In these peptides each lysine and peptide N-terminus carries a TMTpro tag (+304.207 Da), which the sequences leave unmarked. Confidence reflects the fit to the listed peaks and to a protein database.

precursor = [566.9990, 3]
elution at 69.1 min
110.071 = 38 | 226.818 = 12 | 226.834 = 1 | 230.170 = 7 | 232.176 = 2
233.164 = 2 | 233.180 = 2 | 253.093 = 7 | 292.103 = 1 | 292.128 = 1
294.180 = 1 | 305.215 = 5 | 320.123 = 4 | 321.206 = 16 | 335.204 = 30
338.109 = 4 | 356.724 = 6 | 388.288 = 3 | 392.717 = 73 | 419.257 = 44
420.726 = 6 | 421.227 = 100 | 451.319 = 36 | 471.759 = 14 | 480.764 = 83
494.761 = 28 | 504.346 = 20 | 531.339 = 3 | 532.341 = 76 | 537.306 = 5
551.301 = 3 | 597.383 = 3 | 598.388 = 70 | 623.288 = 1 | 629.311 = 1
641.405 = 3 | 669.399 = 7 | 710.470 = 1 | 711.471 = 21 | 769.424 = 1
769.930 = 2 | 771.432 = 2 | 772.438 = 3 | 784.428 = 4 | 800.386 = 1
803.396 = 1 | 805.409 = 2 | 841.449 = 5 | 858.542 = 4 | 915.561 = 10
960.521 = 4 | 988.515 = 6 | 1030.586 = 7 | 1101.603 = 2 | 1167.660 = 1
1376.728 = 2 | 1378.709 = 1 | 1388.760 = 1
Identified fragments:
| m/z | ion |
|---|---|
| 421.227 | b5^2 |
| 532.341 | b2 |
| 392.717 | b4^2 |
| 598.388 | y2 |
| 419.257 | b1 |
| 110.071 | immonium H |
| 451.319 | y1 |
| 335.204 | b3^2 |
| 494.761 | b6^2 |
| 711.471 | y3 |
| 504.346 | a2 |
| 915.561 | y5 |
| 253.093 | HD internal |
| 1030.586 | y6 |
| 669.399 | b3 |
| 988.515 | b6 |
| 841.449 | b5 |
| 305.215 | cleaved tag |
| 784.428 | b4 |
| 858.542 | y4 |
| 960.521 | a6 |
| 320.123 | DGF internal |
| 551.301 | b7^2 |
| 641.405 | a3 |
| 1101.603 | b7 |
First choice: NIHDGFIFK
Confidence in the match: confident
Mods: only the fixed ones; Chemical formula: C68[13C]14H125N15[15N]4O19; Matched intensity: 76%; Bond coverage: 8 of 8; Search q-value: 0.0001; Protein: Phospholipase D family protein (Bd1516, Q6MMV7); Residues: 475-483; Taxon: Bdellovibrio bacteriovorus; Precursor neutral mass: 1697.975 Da; Order not fixed by the main ion series: none

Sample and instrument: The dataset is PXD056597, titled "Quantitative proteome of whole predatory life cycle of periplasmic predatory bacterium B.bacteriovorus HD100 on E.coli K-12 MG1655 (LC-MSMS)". Species of origin: Bdellovibrio bacteriovorus HD100. Sample details: strain: HD100 and K-12 MG1655; material: cell pellet; genotype: wild type; medium: Ca/HEPES buffer. Protease: trypsin. Which instrument? Orbitrap Fusion Lumos.